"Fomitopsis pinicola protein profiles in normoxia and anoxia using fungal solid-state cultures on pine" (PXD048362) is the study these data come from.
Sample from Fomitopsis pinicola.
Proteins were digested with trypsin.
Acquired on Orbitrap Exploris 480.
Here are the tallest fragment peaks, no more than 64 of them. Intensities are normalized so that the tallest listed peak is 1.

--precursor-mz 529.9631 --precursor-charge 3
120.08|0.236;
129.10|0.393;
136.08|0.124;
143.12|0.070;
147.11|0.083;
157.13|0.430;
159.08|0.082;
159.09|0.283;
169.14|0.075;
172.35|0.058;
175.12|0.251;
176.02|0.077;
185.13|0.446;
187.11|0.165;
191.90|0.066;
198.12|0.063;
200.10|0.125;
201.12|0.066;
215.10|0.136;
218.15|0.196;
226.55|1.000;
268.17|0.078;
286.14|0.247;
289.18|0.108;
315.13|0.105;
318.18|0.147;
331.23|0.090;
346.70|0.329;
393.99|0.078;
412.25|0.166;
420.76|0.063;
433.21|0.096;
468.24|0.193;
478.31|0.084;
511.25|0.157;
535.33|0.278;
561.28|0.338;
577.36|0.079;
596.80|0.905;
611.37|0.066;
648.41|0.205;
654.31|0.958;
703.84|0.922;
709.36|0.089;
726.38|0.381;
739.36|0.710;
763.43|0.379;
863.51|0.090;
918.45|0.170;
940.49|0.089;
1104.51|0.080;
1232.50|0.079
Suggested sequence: KSPVAQDVDLGFLAK
Reliability: 0.99
Alternative assignments: -
Modifications: none | Formula: C72H118N18O22 | Precursor error: +0.4 ppm | Cleavages seen: 9 of 14 | Neutral mass: 1586.867 Da
Interpreted peaks: {"147.11": "y1", "218.15": "y2", "331.23": "y3", "478.31": "y4", "535.33": "y5", "268.17": "y5++", "648.41": "y6", "763.43": "y7", "412.25": "b4", "726.38": "b7", "129.10": "y1-H2O", "201.12": "y2-NH3", "198.12": "b2-H2O", "709.36": "b7-NH3", "120.08": "imm F"}